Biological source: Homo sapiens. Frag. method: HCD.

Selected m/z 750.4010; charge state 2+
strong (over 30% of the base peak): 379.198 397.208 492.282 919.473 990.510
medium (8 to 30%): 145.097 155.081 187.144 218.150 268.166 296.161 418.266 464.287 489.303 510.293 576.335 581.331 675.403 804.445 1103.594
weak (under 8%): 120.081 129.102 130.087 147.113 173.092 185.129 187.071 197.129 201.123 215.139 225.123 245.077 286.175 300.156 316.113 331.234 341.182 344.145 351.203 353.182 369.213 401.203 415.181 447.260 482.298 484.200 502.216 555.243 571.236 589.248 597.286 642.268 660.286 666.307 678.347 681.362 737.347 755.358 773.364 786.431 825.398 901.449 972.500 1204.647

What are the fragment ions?
147.113 y1 +K | 218.150 y2 +A | 331.234 y3 +L | 418.266 y4 +S | 489.303 y5 +A | 576.335 y6 +S | 675.403 y7 +V | 804.445 y8 +E | 919.473 y9 +D | 990.510 y10 +A | 1103.594 y11 +L | 1204.647 y12 +T | 225.123 b2 +[-17.0265]-QL | 296.161 b3 +A | 397.208 b4 +T | 510.293 b5 +L | 581.331 b6 +A | 825.398 b8 +DE | 129.102 y1-H2O | 130.087 y1-NH3 | 201.123 y2-NH3 | 786.431 y8-H2O | 972.500 y10-H2O | 379.198 b4-H2O | 492.282 b5-H2O | 678.347 b7-H2O | 197.129 a2 | 268.166 a3 | 369.213 a4 | 482.298 a5 | 145.097 int. AT-CO | 155.081 int. AT-H2O | 173.092 int. AT | 185.129 int. LA | 187.071 int. AD | 187.144 int. TL-CO | 215.139 int. TL | 245.077 int. DE | 286.175 int. LAT | 300.156 int. LAD | 316.113 int. ADE | 344.145 int. DEV | 401.203 int. TLAD | 415.181 int. ADEV

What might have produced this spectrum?
[-17.0265]-QLATLADEVSASLAK
ID confidence: near certain